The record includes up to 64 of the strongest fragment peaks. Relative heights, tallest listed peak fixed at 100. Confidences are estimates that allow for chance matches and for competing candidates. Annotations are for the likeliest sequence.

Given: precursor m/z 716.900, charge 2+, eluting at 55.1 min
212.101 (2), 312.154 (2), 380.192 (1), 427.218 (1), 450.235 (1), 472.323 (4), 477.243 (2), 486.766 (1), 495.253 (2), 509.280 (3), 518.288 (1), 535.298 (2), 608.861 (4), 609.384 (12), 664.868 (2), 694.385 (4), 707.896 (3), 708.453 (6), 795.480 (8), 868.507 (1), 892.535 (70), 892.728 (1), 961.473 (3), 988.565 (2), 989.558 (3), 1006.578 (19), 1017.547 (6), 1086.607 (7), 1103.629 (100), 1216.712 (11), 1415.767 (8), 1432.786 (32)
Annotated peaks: 212.101 [PN internal], 312.154 [b3-H2O], 427.218 [b4], 472.323 [y4], 495.253 [PNPSV internal], 608.861 [y11++], 609.384 [y5], 707.896 [prec-H2O++], 708.453 [y6], 795.480 [y7], 892.535 [y8], 961.473 [b9], 988.565 [y9-H2O], 989.558 [y9-NH3], 1006.578 [y9], 1086.607 [y10-NH3], 1103.629 [y10], 1216.712 [y11], 1432.786 [prec]
Peptide: DTLPNPSVHIALR
How sure: 99%
Modifications: none
Elemental formula: C63H105N19O19
Monoisotopic mass: 1431.7834 Da
Matched intensity: 90%
Cleavages seen: 8 of 12
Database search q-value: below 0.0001
Residues the ladder does not order: D1-T2, I10-R13

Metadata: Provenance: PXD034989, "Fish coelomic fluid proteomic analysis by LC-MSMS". Proteins were proteolysed with trypsin. The measurements were made on timsTOF Pro.